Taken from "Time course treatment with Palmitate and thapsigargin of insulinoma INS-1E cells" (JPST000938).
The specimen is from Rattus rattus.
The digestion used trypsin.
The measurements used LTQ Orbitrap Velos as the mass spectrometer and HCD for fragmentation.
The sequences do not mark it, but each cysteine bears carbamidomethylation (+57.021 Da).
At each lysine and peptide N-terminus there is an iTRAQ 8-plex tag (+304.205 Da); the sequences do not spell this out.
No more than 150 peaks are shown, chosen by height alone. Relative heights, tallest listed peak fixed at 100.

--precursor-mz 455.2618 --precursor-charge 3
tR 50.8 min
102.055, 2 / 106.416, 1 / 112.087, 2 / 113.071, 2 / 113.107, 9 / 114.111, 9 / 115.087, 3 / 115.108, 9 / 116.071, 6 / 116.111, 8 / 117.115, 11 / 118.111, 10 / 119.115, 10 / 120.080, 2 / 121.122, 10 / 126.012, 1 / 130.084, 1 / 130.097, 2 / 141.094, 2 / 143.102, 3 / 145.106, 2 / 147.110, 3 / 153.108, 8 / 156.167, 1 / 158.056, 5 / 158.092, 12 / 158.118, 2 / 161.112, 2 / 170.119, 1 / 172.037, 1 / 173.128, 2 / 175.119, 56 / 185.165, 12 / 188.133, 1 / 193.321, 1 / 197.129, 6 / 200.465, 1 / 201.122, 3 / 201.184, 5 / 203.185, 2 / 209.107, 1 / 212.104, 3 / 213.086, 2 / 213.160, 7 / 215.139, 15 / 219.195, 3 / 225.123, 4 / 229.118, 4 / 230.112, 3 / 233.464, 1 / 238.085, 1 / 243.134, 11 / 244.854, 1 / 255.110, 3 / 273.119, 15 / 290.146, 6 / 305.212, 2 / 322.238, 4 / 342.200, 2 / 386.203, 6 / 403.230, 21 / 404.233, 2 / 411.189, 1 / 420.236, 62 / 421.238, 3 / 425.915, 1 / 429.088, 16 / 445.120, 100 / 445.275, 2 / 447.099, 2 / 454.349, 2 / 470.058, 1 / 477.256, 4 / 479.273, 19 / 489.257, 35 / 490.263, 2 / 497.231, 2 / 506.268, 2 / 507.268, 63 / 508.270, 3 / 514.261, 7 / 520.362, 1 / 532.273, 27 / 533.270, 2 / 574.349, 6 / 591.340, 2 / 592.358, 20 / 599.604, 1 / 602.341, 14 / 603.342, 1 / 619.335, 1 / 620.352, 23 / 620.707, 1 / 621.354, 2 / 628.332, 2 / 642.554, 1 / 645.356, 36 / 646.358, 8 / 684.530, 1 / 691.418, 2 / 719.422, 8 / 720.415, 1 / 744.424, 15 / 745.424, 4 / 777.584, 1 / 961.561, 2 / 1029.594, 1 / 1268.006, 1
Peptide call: DSIVLELDR
Reliability: 99%
Lower-ranked matches: -
Mods: only the fixed ones
Molecular formula: C52[13C]7H102N15[15N]O20
Precursor error: -1.9 ppm
Bond coverage: 8 of 8
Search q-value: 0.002
Precursor neutral mass: 1362.764 Da
Fragment assignments: 175.119 y1, 290.146 y2, 403.230 y3, 532.273 y4, 645.356 y5, 744.424 y6, 420.236 b1, 507.268 b2, 620.352 b3, 719.422 b4, 158.092 y1-NH3, 273.119 y2-NH3, 386.203 y3-NH3, 514.261 y4-H2O, 628.332 y5-NH3, 489.257 b2-H2O, 602.341 b3-H2O, 479.273 a2, 592.358 a3, 691.418 a4, 173.128 internal-SI-CO, 185.165 internal-IV-CO, 201.122 internal-SI, 213.160 internal-IV, 215.139 internal-LE-CO, 225.123 internal-LE-H2O, 229.118 internal-LD, 243.134 internal-LE, 342.200 internal-VLE, 102.055 imm E, 112.087 imm R-NH3, 305.212 tag ion, 113.107 tag reporter, 114.111 tag reporter, 115.108 tag reporter, 116.111 tag reporter, 117.115 tag reporter, 118.111 tag reporter, 119.115 tag reporter, 121.122 tag reporter, 404.233 y3 isotope, 421.238 b1 isotope, 490.263 b2-H2O isotope, 508.270 b2 isotope, 533.270 y4 isotope, 603.342 b3-H2O isotope, 621.354 b3 isotope, 646.358 y5 isotope, 720.415 b4 isotope, 745.424 y6 isotope